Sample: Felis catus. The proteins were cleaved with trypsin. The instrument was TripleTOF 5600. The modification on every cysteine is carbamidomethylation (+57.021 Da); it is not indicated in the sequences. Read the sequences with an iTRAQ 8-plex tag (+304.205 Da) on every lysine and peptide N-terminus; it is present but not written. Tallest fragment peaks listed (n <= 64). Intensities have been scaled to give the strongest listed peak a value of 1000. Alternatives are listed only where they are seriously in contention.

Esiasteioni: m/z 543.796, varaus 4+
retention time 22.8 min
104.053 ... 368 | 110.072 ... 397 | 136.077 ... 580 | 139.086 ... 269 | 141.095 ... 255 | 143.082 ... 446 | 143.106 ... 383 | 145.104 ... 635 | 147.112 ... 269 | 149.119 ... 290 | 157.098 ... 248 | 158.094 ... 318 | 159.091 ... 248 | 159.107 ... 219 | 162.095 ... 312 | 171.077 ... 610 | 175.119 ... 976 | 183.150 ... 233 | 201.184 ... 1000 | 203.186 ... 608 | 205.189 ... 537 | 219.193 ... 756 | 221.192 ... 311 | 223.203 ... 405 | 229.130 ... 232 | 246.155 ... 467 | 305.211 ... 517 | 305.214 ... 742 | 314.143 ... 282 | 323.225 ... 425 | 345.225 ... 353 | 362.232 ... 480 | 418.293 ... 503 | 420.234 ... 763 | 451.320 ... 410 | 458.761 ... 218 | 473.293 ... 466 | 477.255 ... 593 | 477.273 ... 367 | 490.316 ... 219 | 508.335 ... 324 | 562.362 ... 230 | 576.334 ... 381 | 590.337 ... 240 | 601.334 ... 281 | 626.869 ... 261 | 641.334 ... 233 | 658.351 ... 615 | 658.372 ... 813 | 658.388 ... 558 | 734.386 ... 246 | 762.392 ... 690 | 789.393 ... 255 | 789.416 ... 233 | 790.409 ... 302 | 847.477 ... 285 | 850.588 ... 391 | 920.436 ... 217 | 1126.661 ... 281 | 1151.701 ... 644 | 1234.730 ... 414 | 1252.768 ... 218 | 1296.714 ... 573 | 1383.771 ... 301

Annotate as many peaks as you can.
175.119 y1 | 246.155 y2 | 345.225 y3 | 601.334 y5 | 658.372 y6 | 789.393 y7 | 920.436 y8 | 418.293 b1 | 850.588 b2 | 490.316 b3(2+) | 1151.701 b5 | 626.869 b6(2+) | 1383.771 b7 | 158.094 y1-NH3 | 229.130 y2-NH3 | 641.334 y6-NH3 | 1234.730 b6-H2O | 314.143 int(GQQ) | 104.053 imm(M) | 305.211 intact tag

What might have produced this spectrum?
  LKEGDTMMGQQVAR | very high, 99%